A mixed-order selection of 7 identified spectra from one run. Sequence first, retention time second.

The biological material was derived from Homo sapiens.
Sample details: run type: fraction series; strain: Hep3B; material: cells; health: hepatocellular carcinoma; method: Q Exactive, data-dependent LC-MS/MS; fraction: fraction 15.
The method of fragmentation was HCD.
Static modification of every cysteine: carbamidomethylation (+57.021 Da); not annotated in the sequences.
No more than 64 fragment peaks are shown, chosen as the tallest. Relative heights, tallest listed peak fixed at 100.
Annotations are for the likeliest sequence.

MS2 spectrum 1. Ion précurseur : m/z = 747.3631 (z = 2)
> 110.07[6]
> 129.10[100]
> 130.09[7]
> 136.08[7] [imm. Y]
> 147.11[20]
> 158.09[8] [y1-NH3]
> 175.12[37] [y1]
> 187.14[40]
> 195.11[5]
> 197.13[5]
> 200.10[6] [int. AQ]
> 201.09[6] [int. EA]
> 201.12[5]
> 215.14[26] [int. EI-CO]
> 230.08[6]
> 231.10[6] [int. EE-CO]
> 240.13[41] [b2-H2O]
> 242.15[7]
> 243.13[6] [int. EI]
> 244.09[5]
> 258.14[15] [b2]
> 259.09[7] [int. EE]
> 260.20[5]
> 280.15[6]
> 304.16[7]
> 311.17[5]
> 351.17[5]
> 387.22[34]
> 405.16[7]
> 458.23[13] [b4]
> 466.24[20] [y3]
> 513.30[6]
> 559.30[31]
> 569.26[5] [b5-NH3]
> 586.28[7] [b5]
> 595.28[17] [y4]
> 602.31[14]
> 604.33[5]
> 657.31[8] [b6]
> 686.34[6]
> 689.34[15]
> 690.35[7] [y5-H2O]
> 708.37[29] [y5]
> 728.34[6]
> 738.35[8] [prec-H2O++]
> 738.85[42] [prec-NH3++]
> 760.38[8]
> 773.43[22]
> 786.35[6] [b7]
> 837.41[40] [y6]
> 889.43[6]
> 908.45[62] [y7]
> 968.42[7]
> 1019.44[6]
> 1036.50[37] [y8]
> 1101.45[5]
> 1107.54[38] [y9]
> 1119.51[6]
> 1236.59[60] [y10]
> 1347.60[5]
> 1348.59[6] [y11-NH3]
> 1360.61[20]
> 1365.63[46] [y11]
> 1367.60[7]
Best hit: KEEAQAEIEQYR (prob. 0.99)
Elution time: 18.6 minutes

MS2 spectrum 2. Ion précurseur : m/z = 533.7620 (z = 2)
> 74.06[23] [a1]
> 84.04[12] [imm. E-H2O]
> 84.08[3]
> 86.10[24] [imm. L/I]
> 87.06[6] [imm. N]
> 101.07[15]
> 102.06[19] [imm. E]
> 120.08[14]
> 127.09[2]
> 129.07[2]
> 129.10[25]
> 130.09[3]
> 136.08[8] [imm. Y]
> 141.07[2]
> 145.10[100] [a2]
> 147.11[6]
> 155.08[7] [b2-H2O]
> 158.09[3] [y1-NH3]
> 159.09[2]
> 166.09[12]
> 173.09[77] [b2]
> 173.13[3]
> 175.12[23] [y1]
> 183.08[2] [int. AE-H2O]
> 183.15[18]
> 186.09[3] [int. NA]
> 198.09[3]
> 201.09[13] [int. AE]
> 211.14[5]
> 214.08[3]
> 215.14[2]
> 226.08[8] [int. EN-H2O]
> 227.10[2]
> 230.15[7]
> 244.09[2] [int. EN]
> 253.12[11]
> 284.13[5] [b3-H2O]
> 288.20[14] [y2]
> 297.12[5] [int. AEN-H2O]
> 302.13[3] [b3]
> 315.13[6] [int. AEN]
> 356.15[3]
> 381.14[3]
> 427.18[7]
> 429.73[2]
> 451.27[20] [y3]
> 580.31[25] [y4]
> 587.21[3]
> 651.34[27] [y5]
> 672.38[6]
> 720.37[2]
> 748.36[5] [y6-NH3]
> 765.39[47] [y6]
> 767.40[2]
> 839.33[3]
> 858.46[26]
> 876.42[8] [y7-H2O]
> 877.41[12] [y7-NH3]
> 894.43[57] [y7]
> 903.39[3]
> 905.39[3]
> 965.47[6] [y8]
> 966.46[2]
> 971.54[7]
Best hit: TAENAEYLR (prob. 0.99)
Elution time: 16.7 minutes

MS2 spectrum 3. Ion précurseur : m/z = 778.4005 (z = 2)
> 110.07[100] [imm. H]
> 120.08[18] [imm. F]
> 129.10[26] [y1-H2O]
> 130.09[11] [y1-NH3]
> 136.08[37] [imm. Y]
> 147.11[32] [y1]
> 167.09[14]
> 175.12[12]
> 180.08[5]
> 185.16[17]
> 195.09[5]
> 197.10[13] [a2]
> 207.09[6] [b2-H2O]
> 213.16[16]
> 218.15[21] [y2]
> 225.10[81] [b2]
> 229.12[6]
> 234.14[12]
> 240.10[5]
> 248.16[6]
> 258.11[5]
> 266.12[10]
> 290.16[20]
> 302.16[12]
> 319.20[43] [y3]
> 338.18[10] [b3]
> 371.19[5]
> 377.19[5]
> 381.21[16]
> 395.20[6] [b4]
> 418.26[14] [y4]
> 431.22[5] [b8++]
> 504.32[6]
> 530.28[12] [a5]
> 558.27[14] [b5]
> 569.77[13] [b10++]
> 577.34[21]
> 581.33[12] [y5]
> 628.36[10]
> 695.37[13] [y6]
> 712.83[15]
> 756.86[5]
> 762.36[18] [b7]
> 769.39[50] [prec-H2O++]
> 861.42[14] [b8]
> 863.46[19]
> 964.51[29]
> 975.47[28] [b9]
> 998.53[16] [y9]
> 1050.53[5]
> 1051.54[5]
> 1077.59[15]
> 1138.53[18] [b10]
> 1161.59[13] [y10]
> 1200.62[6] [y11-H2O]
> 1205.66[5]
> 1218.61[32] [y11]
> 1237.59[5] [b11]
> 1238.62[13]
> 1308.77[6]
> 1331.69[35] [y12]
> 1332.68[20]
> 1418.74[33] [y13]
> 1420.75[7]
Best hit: HSLGYGFVNYVTAK (prob. 0.99)
Elution time: 32.6 minutes

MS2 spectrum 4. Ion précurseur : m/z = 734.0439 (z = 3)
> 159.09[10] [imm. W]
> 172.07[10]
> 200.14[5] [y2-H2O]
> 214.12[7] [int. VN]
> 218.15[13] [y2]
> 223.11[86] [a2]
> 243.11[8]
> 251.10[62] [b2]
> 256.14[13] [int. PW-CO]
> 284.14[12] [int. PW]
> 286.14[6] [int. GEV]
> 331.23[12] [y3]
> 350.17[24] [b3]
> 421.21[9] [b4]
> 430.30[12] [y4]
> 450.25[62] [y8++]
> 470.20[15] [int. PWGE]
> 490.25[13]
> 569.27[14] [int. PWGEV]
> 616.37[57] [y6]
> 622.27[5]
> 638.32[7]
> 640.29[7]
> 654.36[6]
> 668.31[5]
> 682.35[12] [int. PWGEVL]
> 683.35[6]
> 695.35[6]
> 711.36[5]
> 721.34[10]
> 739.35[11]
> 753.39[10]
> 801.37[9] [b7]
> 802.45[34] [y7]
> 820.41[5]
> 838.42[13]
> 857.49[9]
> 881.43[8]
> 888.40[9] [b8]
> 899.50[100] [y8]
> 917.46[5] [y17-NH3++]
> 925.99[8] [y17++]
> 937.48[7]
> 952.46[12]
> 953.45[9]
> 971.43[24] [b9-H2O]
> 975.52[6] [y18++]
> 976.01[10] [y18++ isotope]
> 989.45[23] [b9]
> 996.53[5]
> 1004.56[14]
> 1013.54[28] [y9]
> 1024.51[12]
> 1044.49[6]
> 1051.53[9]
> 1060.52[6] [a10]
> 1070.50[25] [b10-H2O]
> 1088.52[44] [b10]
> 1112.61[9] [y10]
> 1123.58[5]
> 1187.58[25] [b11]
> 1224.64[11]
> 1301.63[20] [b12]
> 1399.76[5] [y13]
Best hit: SYVAWGHSTVVNPWGEVLAK (prob. 0.99)
Elution time: 40.4 minutes

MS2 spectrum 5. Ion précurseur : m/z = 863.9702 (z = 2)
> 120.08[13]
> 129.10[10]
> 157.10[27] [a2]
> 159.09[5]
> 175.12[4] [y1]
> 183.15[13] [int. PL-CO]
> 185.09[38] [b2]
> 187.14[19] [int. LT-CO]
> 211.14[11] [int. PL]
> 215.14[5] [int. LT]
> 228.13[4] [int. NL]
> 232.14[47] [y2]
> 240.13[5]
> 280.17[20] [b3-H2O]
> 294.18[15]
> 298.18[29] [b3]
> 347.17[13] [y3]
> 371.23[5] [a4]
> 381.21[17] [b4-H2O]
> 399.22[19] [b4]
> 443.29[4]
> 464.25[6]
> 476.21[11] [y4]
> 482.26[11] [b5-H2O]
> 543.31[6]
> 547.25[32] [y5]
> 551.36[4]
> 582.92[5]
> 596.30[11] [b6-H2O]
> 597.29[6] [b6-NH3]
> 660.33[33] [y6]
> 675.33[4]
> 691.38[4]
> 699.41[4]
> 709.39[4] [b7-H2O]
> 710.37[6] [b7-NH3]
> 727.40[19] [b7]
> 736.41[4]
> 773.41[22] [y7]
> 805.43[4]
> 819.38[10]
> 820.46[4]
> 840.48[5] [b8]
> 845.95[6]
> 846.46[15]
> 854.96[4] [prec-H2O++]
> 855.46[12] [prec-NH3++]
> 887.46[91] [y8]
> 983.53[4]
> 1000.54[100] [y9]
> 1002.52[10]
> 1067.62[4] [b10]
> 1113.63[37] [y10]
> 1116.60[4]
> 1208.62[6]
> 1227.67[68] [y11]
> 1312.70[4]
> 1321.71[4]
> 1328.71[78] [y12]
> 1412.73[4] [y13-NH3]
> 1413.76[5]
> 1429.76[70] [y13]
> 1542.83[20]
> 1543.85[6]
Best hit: SPLTTNLINLLAEN(+0.98)GR (prob. 0.99)
Elution time: 50.2 minutes

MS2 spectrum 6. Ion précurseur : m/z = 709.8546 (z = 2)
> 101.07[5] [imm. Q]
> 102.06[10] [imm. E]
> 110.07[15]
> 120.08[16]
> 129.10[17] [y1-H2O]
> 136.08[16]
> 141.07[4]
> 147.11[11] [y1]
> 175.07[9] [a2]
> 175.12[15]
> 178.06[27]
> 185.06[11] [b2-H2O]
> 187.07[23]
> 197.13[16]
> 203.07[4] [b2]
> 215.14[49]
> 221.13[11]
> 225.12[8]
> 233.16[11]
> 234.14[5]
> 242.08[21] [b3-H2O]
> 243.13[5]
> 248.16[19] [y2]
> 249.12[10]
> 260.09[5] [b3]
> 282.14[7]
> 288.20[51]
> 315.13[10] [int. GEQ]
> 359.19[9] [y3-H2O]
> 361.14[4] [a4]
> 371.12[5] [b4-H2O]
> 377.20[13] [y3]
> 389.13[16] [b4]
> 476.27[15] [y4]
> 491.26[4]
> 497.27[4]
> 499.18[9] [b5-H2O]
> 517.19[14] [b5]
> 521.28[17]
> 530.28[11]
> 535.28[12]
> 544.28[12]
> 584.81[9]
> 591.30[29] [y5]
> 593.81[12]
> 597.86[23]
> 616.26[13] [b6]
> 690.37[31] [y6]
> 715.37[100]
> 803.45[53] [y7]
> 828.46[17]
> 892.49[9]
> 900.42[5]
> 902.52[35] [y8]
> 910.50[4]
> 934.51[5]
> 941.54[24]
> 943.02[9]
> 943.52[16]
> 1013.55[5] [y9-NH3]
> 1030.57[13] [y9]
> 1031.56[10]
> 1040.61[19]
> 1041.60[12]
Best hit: DSGEQVLVDVETK (prob. 0.99)
Elution time: 29.5 minutes

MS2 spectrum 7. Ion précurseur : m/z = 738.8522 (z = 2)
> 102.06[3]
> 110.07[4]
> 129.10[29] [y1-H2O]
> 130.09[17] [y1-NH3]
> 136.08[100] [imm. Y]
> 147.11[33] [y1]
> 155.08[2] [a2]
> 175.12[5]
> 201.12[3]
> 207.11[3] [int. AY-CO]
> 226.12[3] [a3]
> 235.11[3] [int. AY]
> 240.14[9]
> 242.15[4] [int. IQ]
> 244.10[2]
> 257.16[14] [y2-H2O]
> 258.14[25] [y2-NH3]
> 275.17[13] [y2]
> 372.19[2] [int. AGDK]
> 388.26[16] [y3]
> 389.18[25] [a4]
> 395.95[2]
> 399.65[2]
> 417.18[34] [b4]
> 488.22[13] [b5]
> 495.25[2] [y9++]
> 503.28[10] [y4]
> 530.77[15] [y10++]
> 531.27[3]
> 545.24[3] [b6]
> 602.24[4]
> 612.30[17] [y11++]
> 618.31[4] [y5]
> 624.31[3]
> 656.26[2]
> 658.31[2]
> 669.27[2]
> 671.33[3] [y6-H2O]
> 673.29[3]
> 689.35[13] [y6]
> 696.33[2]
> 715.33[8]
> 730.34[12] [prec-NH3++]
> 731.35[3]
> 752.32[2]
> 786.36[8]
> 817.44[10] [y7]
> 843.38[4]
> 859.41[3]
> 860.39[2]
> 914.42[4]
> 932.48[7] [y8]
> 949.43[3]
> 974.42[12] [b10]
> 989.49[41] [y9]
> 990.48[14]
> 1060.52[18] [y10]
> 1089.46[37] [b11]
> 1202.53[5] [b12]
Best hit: (-17.03)-QAAYAGDKADDIQK (prob. 0.99)
Elution time: 17.7 minutes